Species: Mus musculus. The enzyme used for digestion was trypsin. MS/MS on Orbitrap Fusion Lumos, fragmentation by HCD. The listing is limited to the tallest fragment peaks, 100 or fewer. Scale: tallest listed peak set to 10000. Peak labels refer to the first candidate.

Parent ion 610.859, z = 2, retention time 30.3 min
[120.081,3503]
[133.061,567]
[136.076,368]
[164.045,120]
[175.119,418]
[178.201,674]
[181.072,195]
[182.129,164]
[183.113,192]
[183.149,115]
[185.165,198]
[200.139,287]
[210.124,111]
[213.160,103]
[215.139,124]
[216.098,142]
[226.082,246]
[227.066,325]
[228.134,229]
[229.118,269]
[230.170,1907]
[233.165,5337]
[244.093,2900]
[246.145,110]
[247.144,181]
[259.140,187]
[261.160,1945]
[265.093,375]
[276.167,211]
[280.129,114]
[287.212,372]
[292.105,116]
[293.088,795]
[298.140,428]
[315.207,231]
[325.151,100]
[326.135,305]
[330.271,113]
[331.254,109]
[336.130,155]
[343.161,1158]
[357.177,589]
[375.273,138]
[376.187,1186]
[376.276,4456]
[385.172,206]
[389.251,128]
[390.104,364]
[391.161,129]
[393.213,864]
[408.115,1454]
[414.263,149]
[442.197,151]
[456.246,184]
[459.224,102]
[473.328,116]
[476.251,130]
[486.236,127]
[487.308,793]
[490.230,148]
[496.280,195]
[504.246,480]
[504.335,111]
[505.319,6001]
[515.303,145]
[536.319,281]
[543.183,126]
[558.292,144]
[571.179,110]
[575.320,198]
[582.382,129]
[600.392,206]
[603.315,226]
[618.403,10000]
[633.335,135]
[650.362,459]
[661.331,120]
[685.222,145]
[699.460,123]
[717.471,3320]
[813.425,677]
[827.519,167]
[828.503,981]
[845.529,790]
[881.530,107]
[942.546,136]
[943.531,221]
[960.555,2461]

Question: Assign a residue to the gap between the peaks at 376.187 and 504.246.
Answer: The difference is 128.059, which corresponds to glutamine (Q), residue mass 128.059.

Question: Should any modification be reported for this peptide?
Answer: Yes, it carries a TMT 6/10/11-plex tag on K8.

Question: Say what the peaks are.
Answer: 376.28 is y1, 505.32 is y2, 618.40 is y3, 717.47 is y4, 845.53 is y5, 960.56 is y6, 261.16 is b2, 376.19 is b3, 504.25 is b4, 603.32 is b5, 487.31 is y2-18, 600.39 is y3-18, 699.46 is y4-18, 827.52 is y5-18, 828.50 is y5-17, 414.26 is y5-18(2+), 942.55 is y6-18, 943.53 is y6-17, 486.24 is b4-18, 233.17 is a2, 476.25 is a4, 575.32 is a5, 185.17 is internal VI-28, 200.14 is internal QV-28, 213.16 is internal VI, 216.10 is internal DQ-28, 228.13 is internal QV, 229.12 is internal ID, 244.09 is internal DQ, 343.16 is internal DQV, 357.18 is internal IDQ, 456.25 is internal IDQV, 120.08 is F immonium, 230.17 is cleaved tag

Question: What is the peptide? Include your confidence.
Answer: FIDQVIEK[TMT6plex]
Reliability: 99%
Other contenders: none